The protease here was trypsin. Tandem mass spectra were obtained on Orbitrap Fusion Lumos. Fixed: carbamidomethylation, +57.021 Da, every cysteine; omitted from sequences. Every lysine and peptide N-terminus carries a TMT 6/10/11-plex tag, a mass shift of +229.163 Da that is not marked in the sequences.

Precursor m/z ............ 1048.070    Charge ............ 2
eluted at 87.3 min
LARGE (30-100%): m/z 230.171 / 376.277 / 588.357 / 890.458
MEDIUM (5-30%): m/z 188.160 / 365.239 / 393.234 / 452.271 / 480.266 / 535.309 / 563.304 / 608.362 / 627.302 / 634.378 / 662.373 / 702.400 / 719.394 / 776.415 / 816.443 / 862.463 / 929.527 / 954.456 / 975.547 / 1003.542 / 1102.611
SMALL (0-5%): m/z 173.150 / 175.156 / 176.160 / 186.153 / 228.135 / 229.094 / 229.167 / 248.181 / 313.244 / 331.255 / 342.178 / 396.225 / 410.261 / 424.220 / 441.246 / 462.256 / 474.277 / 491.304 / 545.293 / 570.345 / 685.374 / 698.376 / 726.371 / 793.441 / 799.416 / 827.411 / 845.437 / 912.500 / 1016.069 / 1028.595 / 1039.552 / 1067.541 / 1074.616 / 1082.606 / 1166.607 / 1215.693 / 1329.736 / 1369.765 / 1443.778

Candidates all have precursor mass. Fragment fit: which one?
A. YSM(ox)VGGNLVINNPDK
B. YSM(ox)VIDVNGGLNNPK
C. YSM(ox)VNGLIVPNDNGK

A, that is, YSM(ox)VGGNLVINNPDK. Number of matched b and y ions: 15 for A, 7 for B and 9 for C.

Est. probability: 99%
Fragment matches:
- 228.135: internal NL
- 229.094: internal NN
- 230.171: whole tag
- 342.178: internal INN
- 365.239: a1
- 376.277: y1
- 393.234: b1
- 441.246: internal VINN
- 452.271: a2
- 462.256: b2-H2O
- 474.277: y2-NH3
- 480.266: b2
- 491.304: y2
- 563.304: b3-CH4SO
- 570.345: y3-H2O
- 588.357: y3
- 627.302: b3
- 662.373: b4-CH4SO
- 698.376: a4
- 702.400: y4
- 719.394: b5-CH4SO
- 726.371: b4
- 776.415: b6-CH4SO
- 799.416: y5-NH3
- 816.443: y5
- 890.458: b7-CH4SO
- 912.500: y6-NH3
- 929.527: y6
- 954.456: b7
- 1003.542: b8-CH4SO
- 1016.069: prec-CH4SO 2+
- 1028.595: y7
- 1039.552: prec-NH3 2+
- 1067.541: b8
- 1102.611: b9-CH4SO
- 1166.607: b9
- 1215.693: b10-CH4SO
- 1329.736: b11-CH4SO
- 1369.765: y11
- 1443.778: b12-CH4SO